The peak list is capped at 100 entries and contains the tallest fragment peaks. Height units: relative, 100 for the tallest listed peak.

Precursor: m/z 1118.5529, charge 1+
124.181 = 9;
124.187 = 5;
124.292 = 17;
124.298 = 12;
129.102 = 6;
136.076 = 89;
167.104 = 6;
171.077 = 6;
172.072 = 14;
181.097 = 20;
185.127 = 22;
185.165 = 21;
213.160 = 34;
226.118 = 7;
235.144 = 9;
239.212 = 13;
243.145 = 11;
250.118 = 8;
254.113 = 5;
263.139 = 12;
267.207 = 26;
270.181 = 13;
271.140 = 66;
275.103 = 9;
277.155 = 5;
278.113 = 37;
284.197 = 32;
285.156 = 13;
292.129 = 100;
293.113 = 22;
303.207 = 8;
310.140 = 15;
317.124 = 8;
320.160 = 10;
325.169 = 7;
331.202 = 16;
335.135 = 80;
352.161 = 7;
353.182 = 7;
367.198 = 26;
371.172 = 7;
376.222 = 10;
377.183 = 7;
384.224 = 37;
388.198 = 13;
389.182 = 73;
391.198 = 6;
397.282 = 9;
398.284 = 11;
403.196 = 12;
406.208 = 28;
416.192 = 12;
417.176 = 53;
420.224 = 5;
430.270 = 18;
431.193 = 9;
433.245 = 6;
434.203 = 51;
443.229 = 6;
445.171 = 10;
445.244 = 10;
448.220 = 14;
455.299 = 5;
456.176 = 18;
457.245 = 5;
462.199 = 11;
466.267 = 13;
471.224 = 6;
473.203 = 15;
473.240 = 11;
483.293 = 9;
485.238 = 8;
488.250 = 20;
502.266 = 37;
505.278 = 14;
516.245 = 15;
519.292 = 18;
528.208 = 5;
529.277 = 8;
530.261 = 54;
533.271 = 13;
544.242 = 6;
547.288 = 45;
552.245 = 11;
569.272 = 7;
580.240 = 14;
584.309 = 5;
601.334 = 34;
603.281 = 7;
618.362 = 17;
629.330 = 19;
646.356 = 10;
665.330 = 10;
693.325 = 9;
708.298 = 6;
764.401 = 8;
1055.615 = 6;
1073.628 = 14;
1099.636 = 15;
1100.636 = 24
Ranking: {"LVYNGVYQY": "99%"}
Mods: none; Elemental formula: C54H75N11O15; Precursor mass error: +1.1 ppm; Bond coverage: 5 of 8; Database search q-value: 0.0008; Precursor neutral mass: 1117.546 Da
Marked peaks:
292.13 → y2-H2O
136.08 → immonium Y
530.26 → b5-NH3
547.29 → b5
213.16 → b2
185.17 → a2
629.33 → b6-NH3
519.29 → a5
618.36 → a6
310.14 → y2
473.20 → y3
473.24 → b4-NH3
646.36 → b6
376.22 → b3
529.28 → b5-H2O

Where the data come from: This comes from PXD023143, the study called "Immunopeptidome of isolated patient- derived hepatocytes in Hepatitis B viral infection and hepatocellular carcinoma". The sample is from Homo sapiens. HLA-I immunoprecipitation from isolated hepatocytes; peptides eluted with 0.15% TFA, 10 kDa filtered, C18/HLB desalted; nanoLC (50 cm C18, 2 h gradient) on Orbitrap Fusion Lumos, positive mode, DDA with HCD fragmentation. Experimental condition: extract: HLA-I bound peptides (immunoprecipitation). The peptides were not produced by a protease digestion step. MS instrument: Orbitrap Fusion Lumos | fragmentation: HCD.